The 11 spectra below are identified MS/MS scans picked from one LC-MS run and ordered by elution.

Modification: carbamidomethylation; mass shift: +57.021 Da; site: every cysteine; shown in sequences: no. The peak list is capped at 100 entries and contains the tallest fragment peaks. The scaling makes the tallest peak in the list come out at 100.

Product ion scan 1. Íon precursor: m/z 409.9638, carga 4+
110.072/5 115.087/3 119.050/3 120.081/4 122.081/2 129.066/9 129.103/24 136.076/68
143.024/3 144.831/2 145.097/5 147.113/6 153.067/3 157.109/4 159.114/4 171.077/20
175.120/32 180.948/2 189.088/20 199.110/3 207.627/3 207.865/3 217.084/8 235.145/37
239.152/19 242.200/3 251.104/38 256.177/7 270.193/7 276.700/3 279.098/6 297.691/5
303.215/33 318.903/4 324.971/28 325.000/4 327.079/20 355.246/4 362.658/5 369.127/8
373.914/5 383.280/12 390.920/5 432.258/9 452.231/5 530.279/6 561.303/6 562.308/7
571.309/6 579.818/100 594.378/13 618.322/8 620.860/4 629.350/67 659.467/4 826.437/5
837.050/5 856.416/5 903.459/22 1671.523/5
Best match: TDYVVRPSTGEEKR, 0.99
Backbone bonds with an ion: 10 of 13 | Measured neutral mass: 1635.826 Da
Assignments:
* 136.076 = immonium Y
* 157.109 = y1-H2O
* 175.120 = y1
* 189.088 = a2
* 207.627 = y3-H2O(2+)
* 217.084 = b2
* 251.104 = internal DY-CO
* 256.177 = internal VR
* 279.098 = internal DY
* 303.215 = y2
* 355.246 = internal VVR
* 432.258 = y3
* 452.231 = y8(2+)
* 530.279 = y9(2+)
* 561.303 = y4
* 571.309 = y10-NH3(2+)
* 579.818 = y10(2+)
* 618.322 = y5
* 629.350 = y11(2+)
* 903.459 = y8

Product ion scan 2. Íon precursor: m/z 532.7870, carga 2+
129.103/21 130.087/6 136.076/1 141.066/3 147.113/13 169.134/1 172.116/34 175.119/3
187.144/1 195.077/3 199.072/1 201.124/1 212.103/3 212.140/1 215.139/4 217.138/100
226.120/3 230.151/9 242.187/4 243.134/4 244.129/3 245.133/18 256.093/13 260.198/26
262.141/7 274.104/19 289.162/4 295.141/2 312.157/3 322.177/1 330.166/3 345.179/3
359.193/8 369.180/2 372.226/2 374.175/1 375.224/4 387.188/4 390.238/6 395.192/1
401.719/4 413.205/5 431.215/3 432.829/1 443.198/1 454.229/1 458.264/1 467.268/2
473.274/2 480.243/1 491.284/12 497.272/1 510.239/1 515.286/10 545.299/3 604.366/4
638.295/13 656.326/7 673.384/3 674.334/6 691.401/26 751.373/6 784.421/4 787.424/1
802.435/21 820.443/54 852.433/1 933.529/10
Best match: MIESLTKDK, 0.99
Backbone bonds with an ion: 8 of 8 | Measured neutral mass: 1063.559 Da
Assignments:
* 129.103 = y1-H2O
* 130.087 = y1-NH3
* 147.113 = y1
* 187.144 = internal LT-CO
* 201.124 = internal SL
* 212.140 = internal TK-H2O
* 215.139 = internal LT
* 217.138 = a2
* 230.151 = internal TK
* 243.134 = internal IE
* 244.129 = y2-H2O
* 245.133 = b2
* 262.141 = y2
* 312.157 = internal IES-H2O
* 330.166 = internal IES
* 345.179 = internal TKD
* 372.226 = y3-H2O
* 374.175 = b3
* 390.238 = y3
* 401.719 = y7-H2O(2+)
* 431.215 = internal ESLT
* 443.198 = b4-H2O
* 458.264 = y8-H2O(2+)
* 467.268 = y8(2+)
* 473.274 = y4-H2O
* 491.284 = y4
* 604.366 = y5
* 673.384 = y6-H2O
* 691.401 = y6
* 802.435 = y7-H2O
* 820.443 = y7
* 933.529 = y8

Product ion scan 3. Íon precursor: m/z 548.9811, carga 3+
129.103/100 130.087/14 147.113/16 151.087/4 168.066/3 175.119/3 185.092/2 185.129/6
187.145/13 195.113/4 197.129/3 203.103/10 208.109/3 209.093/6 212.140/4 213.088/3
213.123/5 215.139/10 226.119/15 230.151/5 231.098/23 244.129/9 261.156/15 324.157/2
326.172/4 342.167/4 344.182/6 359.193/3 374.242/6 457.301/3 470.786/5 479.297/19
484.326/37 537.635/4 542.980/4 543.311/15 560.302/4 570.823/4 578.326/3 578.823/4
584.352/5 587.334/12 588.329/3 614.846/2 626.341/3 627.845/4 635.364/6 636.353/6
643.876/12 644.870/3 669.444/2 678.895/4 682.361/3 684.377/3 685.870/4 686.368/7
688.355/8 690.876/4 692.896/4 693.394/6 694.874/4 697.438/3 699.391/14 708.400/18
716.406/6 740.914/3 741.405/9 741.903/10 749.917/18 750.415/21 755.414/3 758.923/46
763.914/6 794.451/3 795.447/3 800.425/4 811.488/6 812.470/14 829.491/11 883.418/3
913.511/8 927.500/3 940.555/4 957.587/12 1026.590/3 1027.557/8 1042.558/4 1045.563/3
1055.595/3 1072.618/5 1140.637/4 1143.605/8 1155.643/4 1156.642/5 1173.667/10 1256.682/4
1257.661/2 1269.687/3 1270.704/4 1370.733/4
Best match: KTEITDKLRGEINK, 0.99
Backbone bonds with an ion: 12 of 13 | Measured neutral mass: 1643.921 Da
Assignments:
* 129.103 = y1-H2O
* 130.087 = y1-NH3
* 147.113 = y1
* 187.145 = internal IT-CO
* 197.129 = internal IT-H2O
* 203.103 = internal TE-CO
* 212.140 = b2-H2O
* 213.088 = internal TE-H2O
* 213.123 = b2-NH3
* 215.139 = internal IT
* 230.151 = b2
* 231.098 = internal TE
* 244.129 = y2-NH3
* 261.156 = y2
* 326.172 = internal TEI-H2O
* 342.167 = b3-NH3
* 344.182 = internal TEI
* 359.193 = b3
* 374.242 = y3
* 470.786 = y8-NH3(2+)
* 479.297 = y8(2+)
* 542.980 = prec-H2O(3+)
* 560.302 = y5
* 578.326 = y10-H2O(2+)
* 578.823 = y10-NH3(2+)
* 587.334 = y10(2+)
* 627.845 = b11-NH3(2+)
* 635.364 = y11-NH3(2+)
* 636.353 = b11(2+)
* 643.876 = y11(2+)
* 684.377 = b12-NH3(2+)
* 688.355 = b6
* 692.896 = b12(2+)
* 693.394 = b12(2+) isotope
* 708.400 = y12(2+)
* 716.406 = y6
* 740.914 = b13-H2O(2+)
* 741.405 = b13-NH3(2+)
* 741.903 = b13-NH3(2+) isotope
* 749.917 = b13(2+)
* 750.415 = y13-NH3(2+)
* 758.923 = y13(2+)
* 811.488 = y7-H2O
* 812.470 = y7-NH3
* 829.491 = y7
* 940.555 = y8-NH3
* 957.587 = y8
* 1055.595 = y9-NH3
* 1072.618 = y9
* 1155.643 = y10-H2O
* 1156.642 = y10-NH3
* 1173.667 = y10

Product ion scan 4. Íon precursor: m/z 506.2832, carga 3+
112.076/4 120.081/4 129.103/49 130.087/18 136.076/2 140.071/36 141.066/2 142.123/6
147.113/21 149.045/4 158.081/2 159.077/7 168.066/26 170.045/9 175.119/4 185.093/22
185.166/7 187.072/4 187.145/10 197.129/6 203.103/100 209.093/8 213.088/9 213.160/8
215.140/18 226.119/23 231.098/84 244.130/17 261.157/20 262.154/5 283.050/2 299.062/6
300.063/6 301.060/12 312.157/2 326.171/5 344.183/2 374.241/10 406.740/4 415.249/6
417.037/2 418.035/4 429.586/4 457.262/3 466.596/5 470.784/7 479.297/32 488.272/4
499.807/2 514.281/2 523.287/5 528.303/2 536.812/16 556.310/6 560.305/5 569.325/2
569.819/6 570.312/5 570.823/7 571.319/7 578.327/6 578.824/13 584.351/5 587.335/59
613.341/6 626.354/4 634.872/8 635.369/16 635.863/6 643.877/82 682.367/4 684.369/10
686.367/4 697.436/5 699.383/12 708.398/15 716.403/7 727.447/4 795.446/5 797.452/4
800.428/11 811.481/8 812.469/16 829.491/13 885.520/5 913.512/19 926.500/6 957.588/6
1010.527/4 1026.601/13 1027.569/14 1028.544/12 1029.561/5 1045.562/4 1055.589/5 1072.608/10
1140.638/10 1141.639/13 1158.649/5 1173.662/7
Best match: TEITDKLRGEINK, 0.99
Backbone bonds with an ion: 11 of 12 | Measured neutral mass: 1515.828 Da
Assignments:
* 129.103 = y1-H2O
* 130.087 = y1-NH3
* 147.113 = y1
* 159.077 = internal GE-CO
* 187.072 = internal GE
* 187.145 = internal IT-CO
* 197.129 = internal IT-H2O
* 203.103 = a2
* 213.088 = b2-H2O
* 215.140 = internal IT
* 231.098 = b2
* 244.130 = y2-NH3
* 261.157 = y2
* 326.171 = b3-H2O
* 344.183 = b3
* 374.241 = y3
* 406.740 = y7-NH3(2+)
* 415.249 = y7(2+)
* 429.586 = y11(3+)
* 470.784 = y8-NH3(2+)
* 479.297 = y8(2+)
* 528.303 = y9-NH3(2+)
* 536.812 = y9(2+)
* 560.305 = y5
* 578.327 = y10-H2O(2+)
* 578.824 = y10-NH3(2+)
* 587.335 = y10(2+)
* 634.872 = y11-H2O(2+)
* 635.369 = y11-NH3(2+)
* 643.877 = y11(2+)
* 699.383 = y6-NH3
* 708.398 = y12(2+)
* 716.403 = y6
* 811.481 = y7-H2O
* 812.469 = y7-NH3
* 829.491 = y7
* 957.588 = y8
* 1055.589 = y9-NH3
* 1072.608 = y9
* 1173.662 = y10

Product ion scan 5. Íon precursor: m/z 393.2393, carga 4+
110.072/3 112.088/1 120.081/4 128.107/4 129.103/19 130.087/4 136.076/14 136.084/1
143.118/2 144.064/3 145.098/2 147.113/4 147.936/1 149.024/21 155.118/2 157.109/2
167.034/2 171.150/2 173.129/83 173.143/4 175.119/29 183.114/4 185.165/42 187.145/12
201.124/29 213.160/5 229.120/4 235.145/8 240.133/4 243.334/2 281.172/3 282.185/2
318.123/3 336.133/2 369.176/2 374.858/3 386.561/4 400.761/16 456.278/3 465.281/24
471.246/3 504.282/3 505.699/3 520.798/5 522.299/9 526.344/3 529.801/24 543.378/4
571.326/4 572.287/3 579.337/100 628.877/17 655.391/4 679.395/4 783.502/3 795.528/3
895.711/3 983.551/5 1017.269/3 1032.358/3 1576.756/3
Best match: LVTVVEEKELVRR, 0.99
Backbone bonds with an ion: 8 of 12 | Measured neutral mass: 1568.928 Da
Assignments:
* 112.088 = immonium R-NH3
* 157.109 = y1-H2O
* 173.129 = internal VT-CO
* 175.119 = y1
* 183.114 = internal VT-H2O
* 185.165 = a2
* 201.124 = internal VT
* 213.160 = b2
* 229.120 = internal VE
* 386.561 = y9(3+)
* 400.761 = y6(2+)
* 456.278 = y7-H2O(2+)
* 465.281 = y7(2+)
* 520.798 = y8-H2O(2+)
* 526.344 = y4-NH3
* 529.801 = y8(2+)
* 543.378 = y4
* 579.337 = y9(2+)
* 628.877 = y10(2+)
* 655.391 = y5-NH3
* 679.395 = y11(2+)

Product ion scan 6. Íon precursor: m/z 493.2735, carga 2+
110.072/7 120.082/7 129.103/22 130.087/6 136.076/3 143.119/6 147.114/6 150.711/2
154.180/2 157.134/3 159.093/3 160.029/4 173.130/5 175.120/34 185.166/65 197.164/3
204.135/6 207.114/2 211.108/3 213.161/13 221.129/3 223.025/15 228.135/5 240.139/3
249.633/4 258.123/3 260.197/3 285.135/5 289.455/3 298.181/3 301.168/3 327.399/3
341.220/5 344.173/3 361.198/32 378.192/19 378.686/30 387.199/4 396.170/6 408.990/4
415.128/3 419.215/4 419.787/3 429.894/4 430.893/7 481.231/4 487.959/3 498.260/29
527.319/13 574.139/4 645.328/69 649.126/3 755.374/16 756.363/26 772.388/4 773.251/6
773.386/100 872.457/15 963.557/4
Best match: IVQFHWR, 0.99
Backbone bonds with an ion: 6 of 6 | Measured neutral mass: 984.532 Da
Assignments:
* 110.072 = immonium H
* 120.082 = immonium F
* 159.093 = immonium W
* 175.120 = y1
* 185.166 = a2
* 213.161 = b2
* 228.135 = internal VQ
* 285.135 = internal FH
* 341.220 = b3
* 344.173 = y2-NH3
* 361.198 = y2
* 378.686 = y5-NH3(2+)
* 387.199 = y5(2+)
* 481.231 = y3-NH3
* 498.260 = y3
* 645.328 = y4
* 756.363 = y5-NH3
* 773.386 = y5
* 872.457 = y6

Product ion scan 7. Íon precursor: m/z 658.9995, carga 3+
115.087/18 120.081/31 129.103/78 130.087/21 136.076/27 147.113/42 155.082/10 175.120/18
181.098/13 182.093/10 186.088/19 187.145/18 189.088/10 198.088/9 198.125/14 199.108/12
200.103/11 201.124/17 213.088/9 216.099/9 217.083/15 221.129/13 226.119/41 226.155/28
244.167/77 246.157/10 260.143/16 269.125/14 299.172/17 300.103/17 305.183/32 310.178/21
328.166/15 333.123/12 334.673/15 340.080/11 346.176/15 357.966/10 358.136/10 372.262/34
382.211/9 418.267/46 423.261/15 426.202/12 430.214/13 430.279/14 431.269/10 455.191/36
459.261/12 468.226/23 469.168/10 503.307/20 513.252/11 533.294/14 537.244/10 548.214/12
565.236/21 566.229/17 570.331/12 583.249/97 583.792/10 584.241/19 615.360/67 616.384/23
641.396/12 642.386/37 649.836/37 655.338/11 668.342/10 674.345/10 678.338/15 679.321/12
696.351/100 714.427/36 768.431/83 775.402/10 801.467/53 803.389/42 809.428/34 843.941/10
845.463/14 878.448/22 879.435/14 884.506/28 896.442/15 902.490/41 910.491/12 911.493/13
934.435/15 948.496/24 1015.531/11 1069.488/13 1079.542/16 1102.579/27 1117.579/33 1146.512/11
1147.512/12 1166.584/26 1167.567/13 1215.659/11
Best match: PQGGQDILSMM[+15.9949]GQLMKPK, 0.90; or PQGGQDILSM[+15.9949]MGQLMKPK, 0.05
Backbone bonds with an ion: 12 of 17 | Measured neutral mass: 1973.977 Da
Assignments for the first candidate:
* 129.103 = y1-H2O
* 130.087 = y1-NH3
* 147.113 = y1
* 198.125 = a2
* 226.119 = b2
* 226.155 = y2-H2O
* 244.167 = y2
* 299.172 = internal GQL
* 333.123 = internal M[+15.9949]GQ
* 358.136 = internal GGQD
* 372.262 = y3
* 430.214 = internal GQLM
* 468.226 = b5
* 503.307 = y4
* 565.236 = b6-H2O
* 566.229 = b6-NH3
* 583.249 = b6
* 583.792 = y10(2+)
* 616.384 = y5
* 801.467 = y7
* 809.428 = b8
* 878.448 = b9-H2O
* 879.435 = b9-NH3
* 884.506 = y8-CH4SO
* 896.442 = b9
* 948.496 = y8
* 1079.542 = y9
* 1102.579 = y10-CH4SO
* 1166.584 = y10
* 1215.659 = y11-CH4SO

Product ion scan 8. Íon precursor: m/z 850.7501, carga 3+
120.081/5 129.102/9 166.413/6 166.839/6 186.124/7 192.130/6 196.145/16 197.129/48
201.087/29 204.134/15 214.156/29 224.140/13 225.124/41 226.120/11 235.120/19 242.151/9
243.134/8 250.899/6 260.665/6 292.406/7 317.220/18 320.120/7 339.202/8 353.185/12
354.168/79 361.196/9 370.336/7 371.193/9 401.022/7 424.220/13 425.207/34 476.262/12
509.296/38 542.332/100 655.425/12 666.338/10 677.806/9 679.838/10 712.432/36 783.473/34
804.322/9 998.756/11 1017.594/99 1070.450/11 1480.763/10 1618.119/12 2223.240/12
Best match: QLEALENDNFQDDPHAGLPQLGK at M+1, 0.90
Backbone bonds with an ion: 8 of 22 | Measured neutral mass: 2549.228 Da (M+1 peak)
Assignments:
* 120.081 = immonium F
* 129.102 = y1-H2O
* 186.124 = y2-H2O
* 201.087 = internal EA
* 204.134 = y2
* 214.156 = a2
* 224.140 = b2-H2O
* 225.124 = b2-NH3
* 226.120 = internal PQ
* 235.120 = internal PH
* 242.151 = b2
* 243.134 = internal LE
* 317.220 = y3
* 339.202 = internal LPQ
* 353.185 = b3-H2O
* 354.168 = b3-NH3
* 371.193 = b3
* 424.220 = b4-H2O
* 425.207 = b4-NH3
* 476.262 = internal PHAGL
* 509.296 = y10(2+)
* 542.332 = y5
* 679.838 = y13-NH3(2+)
* 712.432 = y7
* 783.473 = y8
* 1017.594 = y10

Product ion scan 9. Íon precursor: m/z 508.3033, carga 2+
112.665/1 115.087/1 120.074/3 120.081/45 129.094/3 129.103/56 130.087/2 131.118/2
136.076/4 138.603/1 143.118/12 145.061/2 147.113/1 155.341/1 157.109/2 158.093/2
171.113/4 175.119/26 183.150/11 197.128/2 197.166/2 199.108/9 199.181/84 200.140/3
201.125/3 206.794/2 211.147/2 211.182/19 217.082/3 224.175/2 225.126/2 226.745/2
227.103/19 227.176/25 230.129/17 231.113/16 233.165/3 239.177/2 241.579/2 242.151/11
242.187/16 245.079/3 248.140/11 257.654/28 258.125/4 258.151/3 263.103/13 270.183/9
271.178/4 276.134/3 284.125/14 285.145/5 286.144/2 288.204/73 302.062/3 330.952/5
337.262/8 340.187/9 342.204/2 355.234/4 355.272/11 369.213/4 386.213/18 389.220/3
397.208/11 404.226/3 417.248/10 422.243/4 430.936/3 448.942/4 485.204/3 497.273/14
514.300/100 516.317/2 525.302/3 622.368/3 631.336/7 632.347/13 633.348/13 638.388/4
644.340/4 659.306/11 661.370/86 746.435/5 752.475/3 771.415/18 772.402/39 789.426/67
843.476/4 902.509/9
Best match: LLQFPELR, 0.99
Backbone bonds with an ion: 7 of 7 | Measured neutral mass: 1014.592 Da
Assignments:
* 120.081 = immonium F
* 157.109 = y1-H2O
* 158.093 = y1-NH3
* 175.119 = y1
* 199.108 = internal PE-CO
* 199.181 = a2
* 227.103 = internal PE
* 227.176 = b2
* 242.151 = internal LQ
* 248.140 = internal QF-CO
* 257.654 = y4(2+)
* 271.178 = y2-NH3
* 276.134 = internal QF
* 288.204 = y2
* 340.187 = internal PEL
* 355.234 = b3
* 386.213 = y6-H2O(2+)
* 389.220 = internal LQF
* 417.248 = y3
* 497.273 = y4-NH3
* 514.300 = y4
* 644.340 = y5-NH3
* 661.370 = y5
* 771.415 = y6-H2O
* 772.402 = y6-NH3
* 789.426 = y6
* 902.509 = y7

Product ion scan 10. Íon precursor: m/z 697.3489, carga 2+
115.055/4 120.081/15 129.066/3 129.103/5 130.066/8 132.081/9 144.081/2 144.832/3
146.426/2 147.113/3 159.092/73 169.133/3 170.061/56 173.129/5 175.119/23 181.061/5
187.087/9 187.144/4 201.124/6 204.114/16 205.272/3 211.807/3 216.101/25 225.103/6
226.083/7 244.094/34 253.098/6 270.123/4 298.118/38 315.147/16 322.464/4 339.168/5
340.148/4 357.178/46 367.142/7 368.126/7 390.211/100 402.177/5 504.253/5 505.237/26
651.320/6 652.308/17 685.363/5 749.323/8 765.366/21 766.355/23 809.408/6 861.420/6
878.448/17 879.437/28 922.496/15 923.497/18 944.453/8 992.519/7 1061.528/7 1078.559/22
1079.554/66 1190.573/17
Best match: WQSLLNFN[+0.9840]SQR, 0.95
Backbone bonds with an ion: 8 of 10 | Measured neutral mass: 1392.683 Da
Assignments:
* 120.081 = immonium F
* 159.092 = immonium W
* 173.129 = internal SL-CO
* 175.119 = y1
* 201.124 = internal SL
* 216.101 = internal QS
* 298.118 = b2-NH3
* 315.147 = b2
* 390.211 = y3
* 402.177 = b3
* 505.237 = y4
* 652.308 = y5
* 749.323 = y6-NH3
* 766.355 = y6
* 861.420 = y7-H2O
* 879.437 = y7
* 992.519 = y8
* 1079.554 = y9
* 1190.573 = y10-NH3

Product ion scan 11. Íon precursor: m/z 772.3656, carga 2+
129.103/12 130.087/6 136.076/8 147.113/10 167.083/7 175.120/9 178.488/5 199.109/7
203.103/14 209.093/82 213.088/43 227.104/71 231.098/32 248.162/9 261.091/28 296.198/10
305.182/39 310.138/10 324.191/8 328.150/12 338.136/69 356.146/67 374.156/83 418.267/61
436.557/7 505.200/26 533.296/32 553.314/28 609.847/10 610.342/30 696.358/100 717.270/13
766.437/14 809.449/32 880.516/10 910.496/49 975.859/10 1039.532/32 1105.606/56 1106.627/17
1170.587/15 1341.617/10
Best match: [+42.0106]-TTEMETIYDLGTK, 0.99
Backbone bonds with an ion: 10 of 12 | Measured neutral mass: 1542.717 Da
Assignments:
* 129.103 = y1-H2O
* 130.087 = y1-NH3
* 136.076 = immonium Y
* 147.113 = y1
* 203.103 = internal TE-CO
* 213.088 = internal TE-H2O
* 227.104 = b2-H2O
* 231.098 = internal TE
* 248.162 = y2
* 261.091 = internal EM
* 305.182 = y3
* 356.146 = b3-H2O
* 374.156 = b3
* 418.267 = y4
* 505.200 = b4
* 533.296 = y5
* 696.358 = y6
* 717.270 = b6-H2O
* 809.449 = y7
* 910.496 = y8
* 1039.532 = y9
* 1170.587 = y10

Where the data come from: Taxon: Homo sapiens. The protein sample was treated with trypsin for digestion. The peptide ions were fragmented by HCD.